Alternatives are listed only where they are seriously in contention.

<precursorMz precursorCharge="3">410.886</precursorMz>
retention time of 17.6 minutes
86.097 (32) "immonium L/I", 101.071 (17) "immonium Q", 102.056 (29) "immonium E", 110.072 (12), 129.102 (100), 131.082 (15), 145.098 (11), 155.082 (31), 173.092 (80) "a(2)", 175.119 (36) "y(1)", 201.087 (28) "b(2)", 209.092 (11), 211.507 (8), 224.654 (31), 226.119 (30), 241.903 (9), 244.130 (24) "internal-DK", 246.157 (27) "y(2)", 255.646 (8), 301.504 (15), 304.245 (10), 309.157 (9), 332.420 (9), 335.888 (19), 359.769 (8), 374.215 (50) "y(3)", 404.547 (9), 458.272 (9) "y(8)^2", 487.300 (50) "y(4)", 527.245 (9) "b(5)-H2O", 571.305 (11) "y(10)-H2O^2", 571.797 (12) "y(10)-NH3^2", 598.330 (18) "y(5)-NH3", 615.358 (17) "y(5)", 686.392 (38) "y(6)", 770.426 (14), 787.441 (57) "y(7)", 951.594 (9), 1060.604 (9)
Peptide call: AEDKTAQLQAR [confident]
Formula: C50H87N17O19; Calculated mass: 1229.6364 Da; Matched intensity: 59%; Cleavages seen: 9 of 10; Source protein: PspA/IM30 family protein (OGH68_09520, A0ABY6I4D9); Residues whose order the peaks leave open: A1-E2

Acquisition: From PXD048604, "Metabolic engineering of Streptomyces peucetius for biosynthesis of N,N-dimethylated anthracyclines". Taxon: Streptomyces peucetius subsp. caesius. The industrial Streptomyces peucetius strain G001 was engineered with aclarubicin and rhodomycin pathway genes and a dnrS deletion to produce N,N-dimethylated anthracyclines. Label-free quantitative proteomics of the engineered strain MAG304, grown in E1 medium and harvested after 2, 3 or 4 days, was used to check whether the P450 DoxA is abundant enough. The protein sample was treated with trypsin for digestion. Mass spectrometer Q Exactive HF, fragmentation HCD.